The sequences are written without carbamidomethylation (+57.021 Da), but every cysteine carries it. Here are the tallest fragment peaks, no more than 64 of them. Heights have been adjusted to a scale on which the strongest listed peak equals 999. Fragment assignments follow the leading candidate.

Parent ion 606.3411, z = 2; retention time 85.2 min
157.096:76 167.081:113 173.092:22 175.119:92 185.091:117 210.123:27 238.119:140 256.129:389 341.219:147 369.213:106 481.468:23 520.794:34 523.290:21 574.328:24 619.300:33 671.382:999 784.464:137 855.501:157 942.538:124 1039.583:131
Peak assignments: 175.119: y1 | 574.328: y5 | 671.382: y6 | 784.464: y7 | 855.501: y8 | 942.538: y9 | 1039.583: y10 | 173.092: b2 | 523.290: b6-H2O | 157.096: int PS-CO | 167.081: int PS-H2O | 185.091: int PS | 238.119: int PSA-H2O | 256.129: int PSA | 369.213: int PSAL
Proposed peptides: {"ATPSALPSALQR": 0.99}
Precursor mass error: +0.5 ppm
Intensity explained: 91%

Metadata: The sample was sourced from Pseudomonas aeruginosa PAO1. Proteins were subjected to digestion with trypsin. Instrument for these spectra: Q Exactive.